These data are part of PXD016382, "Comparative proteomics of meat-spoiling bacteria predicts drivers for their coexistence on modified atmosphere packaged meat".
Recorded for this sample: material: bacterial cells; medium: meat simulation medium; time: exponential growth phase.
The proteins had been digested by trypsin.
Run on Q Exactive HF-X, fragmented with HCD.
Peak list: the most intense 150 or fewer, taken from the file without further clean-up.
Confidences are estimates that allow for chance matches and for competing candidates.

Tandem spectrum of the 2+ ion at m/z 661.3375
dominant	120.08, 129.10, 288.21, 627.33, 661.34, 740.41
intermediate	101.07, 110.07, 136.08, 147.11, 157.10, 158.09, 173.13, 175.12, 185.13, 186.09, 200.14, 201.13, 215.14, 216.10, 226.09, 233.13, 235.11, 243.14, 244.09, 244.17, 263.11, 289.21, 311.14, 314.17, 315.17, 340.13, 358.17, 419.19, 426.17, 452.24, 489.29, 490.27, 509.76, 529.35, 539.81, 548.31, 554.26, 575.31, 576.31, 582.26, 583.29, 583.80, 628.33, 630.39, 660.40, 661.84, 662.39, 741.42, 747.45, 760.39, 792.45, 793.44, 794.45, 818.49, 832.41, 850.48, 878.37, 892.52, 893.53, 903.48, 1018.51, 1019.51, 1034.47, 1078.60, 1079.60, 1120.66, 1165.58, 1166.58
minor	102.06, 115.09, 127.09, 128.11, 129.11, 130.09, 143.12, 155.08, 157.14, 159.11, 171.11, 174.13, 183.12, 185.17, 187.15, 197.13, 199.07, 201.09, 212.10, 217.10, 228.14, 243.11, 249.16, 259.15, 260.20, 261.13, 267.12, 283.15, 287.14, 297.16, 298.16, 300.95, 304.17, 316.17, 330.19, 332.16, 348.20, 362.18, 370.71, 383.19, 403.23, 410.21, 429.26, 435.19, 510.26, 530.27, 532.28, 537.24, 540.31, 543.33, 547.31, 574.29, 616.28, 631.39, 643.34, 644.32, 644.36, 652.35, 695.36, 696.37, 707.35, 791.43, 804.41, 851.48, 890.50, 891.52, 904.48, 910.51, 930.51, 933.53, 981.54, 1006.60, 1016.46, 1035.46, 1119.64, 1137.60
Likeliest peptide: GVFDYIHSDIR
Confidence: very high
PTMs: none
Mass error: +10.7 ppm
Matched intensity: 57%
Bonds covered: 9 of 10
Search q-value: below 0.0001
Observed mass: 1320.660 Da
Order not shown by the fragments: G1-V2
Annotated peaks:
* 110.07 = imm H
* 120.08 = imm F
* 129.10 = a2
* 129.11 = imm R
* 136.08 = imm Y
* 157.10 = b2
* 158.09 = y1-NH3
* 175.12 = y1
* 235.11 = FD-CO internal
* 263.11 = FD internal
* 288.21 = y2
* 289.21 = y2 isotope
* 304.17 = b3
* 340.13 = HSD internal
* 362.18 = VFD internal
* 370.71 = y6^2
* 403.23 = y3
* 419.19 = b4
* 426.17 = FDY internal
* 452.24 = y7^2
* 490.27 = y4
* 509.76 = y8^2
* 510.26 = y8^2 isotope
* 554.26 = a5
* 574.29 = y9-H2O^2
* 582.26 = b5
* 583.29 = y9^2
* 583.80 = y9^2 isotope
* 627.33 = y5
* 628.33 = y5 isotope
* 661.34 = precursor^2
* 661.84 = precursor^2 isotope
* 740.41 = y6
* 741.42 = y6 isotope
* 804.41 = a7
* 832.41 = b7
* 903.48 = y7
* 904.48 = y7 isotope
* 1016.46 = b9-H2O
* 1018.51 = y8
* 1019.51 = y8 isotope
* 1034.47 = b9
* 1165.58 = y9
* 1166.58 = y9 isotope